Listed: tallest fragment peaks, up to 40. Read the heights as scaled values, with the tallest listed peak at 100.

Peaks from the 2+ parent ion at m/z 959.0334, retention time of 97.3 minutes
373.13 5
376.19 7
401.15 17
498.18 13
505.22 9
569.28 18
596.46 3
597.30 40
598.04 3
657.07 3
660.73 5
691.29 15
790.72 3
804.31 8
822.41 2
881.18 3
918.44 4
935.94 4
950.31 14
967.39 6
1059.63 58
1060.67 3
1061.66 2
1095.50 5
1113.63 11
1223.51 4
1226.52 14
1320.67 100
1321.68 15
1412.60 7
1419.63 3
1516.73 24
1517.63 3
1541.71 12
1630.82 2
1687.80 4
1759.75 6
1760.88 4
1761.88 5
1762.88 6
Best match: [+229.1629]-GNPVPQQYLWEK[+229.1629]
Estimated probability: 99%
Modified residues: a TMT 6/10/11-plex tag on the N-terminus and a TMT 6/10/11-plex tag on K12
Theoretical neutral mass: 1916.0562 Da
Cleavages seen: 11 of 11
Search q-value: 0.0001
From protein: Cell adhesion molecule 3 (CADM3, Q8N126)
Observed mass: 1916.052 Da
Residues the ladder does not order: none
Fragment ions: y1 at 376.19 | y2 at 505.22 | y3 at 691.29 | y5 at 967.39 | y7 at 1223.51 | y8 at 1320.67 | y8++ at 660.73 | y9 at 1419.63 | y10 at 1516.73 | y11 at 1630.82 | b2 at 401.15 | b3 at 498.18 | b4 at 597.30 | b6 at 822.41 | b8 at 1113.63 | b9 at 1226.52 | b10 at 1412.60 | b11 at 1541.71 | a2 at 373.13 | a4 at 569.28 | y8 iso1 at 1321.68 | y10 iso1 at 1517.63

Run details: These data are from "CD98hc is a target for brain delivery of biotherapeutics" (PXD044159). organism=Homo sapiens. Proteolytic enzyme: trypsin. Acquisition: CID on Orbitrap Fusion. The fragment scans are low resolution (about ±0.5 m/z).